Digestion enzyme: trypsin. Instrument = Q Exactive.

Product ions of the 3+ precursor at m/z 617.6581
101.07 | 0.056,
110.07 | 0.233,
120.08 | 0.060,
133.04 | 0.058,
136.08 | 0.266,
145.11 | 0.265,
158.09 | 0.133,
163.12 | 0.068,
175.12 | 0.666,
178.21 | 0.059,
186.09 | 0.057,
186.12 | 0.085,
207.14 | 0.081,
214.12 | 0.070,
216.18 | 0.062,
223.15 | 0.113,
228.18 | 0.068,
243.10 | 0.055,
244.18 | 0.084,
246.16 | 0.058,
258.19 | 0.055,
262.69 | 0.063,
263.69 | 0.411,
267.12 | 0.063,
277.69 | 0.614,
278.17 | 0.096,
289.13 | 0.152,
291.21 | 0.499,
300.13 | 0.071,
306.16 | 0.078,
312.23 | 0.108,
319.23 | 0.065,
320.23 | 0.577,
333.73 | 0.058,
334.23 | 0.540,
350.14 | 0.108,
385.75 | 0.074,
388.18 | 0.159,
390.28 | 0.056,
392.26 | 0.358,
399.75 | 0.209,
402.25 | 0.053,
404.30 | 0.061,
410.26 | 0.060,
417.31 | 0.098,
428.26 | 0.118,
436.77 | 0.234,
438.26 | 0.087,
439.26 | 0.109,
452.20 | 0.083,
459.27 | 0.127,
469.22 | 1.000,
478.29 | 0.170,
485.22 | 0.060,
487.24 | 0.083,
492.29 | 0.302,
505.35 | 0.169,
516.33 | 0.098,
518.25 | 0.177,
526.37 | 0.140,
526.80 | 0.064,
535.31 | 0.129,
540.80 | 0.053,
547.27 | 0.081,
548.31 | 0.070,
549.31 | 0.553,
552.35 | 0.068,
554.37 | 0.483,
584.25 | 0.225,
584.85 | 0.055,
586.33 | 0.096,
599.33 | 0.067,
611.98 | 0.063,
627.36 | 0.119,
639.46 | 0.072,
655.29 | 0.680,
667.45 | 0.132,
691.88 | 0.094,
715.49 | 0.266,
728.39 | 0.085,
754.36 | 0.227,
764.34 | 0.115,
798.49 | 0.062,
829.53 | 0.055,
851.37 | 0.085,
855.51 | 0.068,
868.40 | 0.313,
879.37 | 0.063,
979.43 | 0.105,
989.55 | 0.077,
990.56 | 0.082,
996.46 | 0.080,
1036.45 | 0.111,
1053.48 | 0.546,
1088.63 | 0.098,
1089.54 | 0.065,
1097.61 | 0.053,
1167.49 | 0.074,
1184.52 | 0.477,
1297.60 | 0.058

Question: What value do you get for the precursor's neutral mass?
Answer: 1849.952 Da, where the mass equals 3 times (m/z − 1.00728).

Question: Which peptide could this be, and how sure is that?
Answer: (itraq4)-K(itraq4)HIMGQNVADYMR (high)

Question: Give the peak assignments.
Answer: y3 469.22, y5 655.29, y1 175.12, b2(2+) 277.69, b7(2+) 549.31, y9 1053.48, b3(2+) 334.23, b2 554.37, y10 1184.52, y7 868.40, b6(2+) 492.29, imm. Y 136.08, whole tag 145.11, imm. H 110.07, y6 754.36, y4 584.25, b4(2+) 399.75, y2-17 289.13, a2 526.37, y1-17 158.09, b3 667.45, b5(2+) 428.26, y9-17 1036.45, ADY internal 350.14, y8-17 979.43, b1 417.31, b10(2+) 691.88, y7-17 851.37, NV-28 internal 186.12, y3-17 452.20, y8 996.46, y2 306.16, y10-17 1167.49, a3 639.46, GQN internal 300.13, NV internal 214.12, b5 855.51, parent-17(3+) 611.98, b4 798.49, y11 1297.60, GQ internal 186.09, imm. Q 101.07, b7-17(2+) 540.80, b7 1097.61

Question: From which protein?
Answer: Large ribosomal subunit protein uL18 (Rpl5, P47962), residues 197 to 209.

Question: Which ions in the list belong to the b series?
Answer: b1, b2, b3, b4, b5, b6, b7 and b10.

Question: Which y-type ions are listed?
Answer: y1, y2, y3, y4, y5, y6, y7, y8, y9, y10 and y11.